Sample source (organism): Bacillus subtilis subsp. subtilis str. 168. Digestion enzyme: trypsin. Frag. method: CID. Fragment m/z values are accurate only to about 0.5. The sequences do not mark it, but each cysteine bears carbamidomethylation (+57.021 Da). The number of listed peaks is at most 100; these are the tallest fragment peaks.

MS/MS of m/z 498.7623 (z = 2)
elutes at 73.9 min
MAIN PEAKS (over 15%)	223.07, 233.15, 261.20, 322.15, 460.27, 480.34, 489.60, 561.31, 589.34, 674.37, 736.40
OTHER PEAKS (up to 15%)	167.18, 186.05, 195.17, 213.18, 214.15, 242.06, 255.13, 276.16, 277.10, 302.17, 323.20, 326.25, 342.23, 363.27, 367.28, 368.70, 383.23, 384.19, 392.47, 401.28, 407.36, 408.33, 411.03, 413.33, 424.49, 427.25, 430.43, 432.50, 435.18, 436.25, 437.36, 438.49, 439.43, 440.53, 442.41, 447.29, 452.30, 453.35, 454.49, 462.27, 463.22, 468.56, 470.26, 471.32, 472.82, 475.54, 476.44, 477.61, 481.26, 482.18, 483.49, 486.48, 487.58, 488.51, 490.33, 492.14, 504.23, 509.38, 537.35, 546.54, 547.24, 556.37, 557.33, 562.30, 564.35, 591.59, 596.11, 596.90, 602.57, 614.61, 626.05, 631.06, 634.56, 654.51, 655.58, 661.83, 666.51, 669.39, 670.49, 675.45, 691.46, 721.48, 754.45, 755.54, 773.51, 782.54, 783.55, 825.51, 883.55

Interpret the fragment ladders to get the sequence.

The precursor, m/z 498.7623 with charge state 2+, has neutral mass 995.510 Da.

The y-ion series, read from the C-terminus, with a start of 19.018 (water plus a proton):
y2 276.16: +257.14 = possibly A + W, or C(+57.02) + P, or E + K/Q, or R + T
y3 363.27: +87.11 = S
y4 460.27: +97.00 = P
y5 589.34: +129.07 = E
y6 736.40: +147.06 = F
y7 883.55: +147.15 = F
Gap from the last y ion to MH+: 112.97 = L/I

b ladder, read from the N-terminal end, beginning with a proton (1.007):
b2 261.20: +260.19 = possibly E + M, or F + L/I, or L/I + M(+15.99), or P + Y
b3 408.33: +147.13 = F
b4 537.35: +129.02 = E
b6 721.48: +184.13 = possibly A + L/I, or P + S
Subtracting water and the last b ion from MH+: 257.03 = possibly A + W, or C(+57.02) + P, or E + K/Q, or R + T

Sequence with mass gaps: LFFEPS(257.14 Da). L stands for leucine or isoleucine, which have the same mass.

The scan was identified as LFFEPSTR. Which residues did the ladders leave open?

TR weighs 257.149, for the gap of 257.14.
Total: 995.508 Da calculated, 995.510 Da from the precursor.

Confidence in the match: almost certain, 99%
Matched peaks:
276.16: y2
363.27: y3
460.27: y4
589.34: y5
736.40: y6
883.55: y7
261.20: b2
408.33: b3
537.35: b4
721.48: b6
233.15: a2
489.60: parent-H2O++